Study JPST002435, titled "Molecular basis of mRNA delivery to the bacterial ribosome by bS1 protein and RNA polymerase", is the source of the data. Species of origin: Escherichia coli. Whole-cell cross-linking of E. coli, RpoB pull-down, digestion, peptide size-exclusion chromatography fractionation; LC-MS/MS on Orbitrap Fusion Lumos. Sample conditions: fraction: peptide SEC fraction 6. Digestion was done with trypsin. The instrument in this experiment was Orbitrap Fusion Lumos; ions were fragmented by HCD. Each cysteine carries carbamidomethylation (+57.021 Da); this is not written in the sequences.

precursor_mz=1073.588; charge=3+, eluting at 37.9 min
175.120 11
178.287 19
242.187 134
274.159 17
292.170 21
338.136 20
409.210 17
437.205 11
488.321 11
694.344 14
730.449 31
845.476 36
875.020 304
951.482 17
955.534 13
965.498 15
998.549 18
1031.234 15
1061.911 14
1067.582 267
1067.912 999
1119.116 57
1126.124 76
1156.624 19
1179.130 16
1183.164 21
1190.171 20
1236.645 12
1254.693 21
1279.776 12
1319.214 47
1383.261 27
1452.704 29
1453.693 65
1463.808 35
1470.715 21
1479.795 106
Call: QPEVKEEKPE[+14.0157]FDPILLRPVDDLELTVR
Confidence in the match: unlikely
Lower-ranked matches: QPEVKEE[+14.0157]KPEFDPILLRPVDDLELTVR - unlikely; QPEVKEEKPEFD[+14.0157]PILLRPVDDLELTVR - unlikely
Neutral mass: 3217.742 Da
Annotated peaks (best match):
175.120	y1
338.136	b3-NH3
437.205	b4-NH3
488.321	y4
694.344	b6-NH3
730.449	y6
845.476	y7
875.020	y15++
951.482	b8-NH3
955.534	y24+++
998.549	y25+++
1067.582	prec-H2O+++
1067.912	prec-NH3+++
1126.124	y19++
1156.624	y10
1179.130	b20-NH3++
1190.171	y20++
1236.645	b21-NH3++
1254.693	y21++
1319.214	y22++
1383.261	y23++
1452.704	b12-H2O
1453.693	b12-NH3
1470.715	b12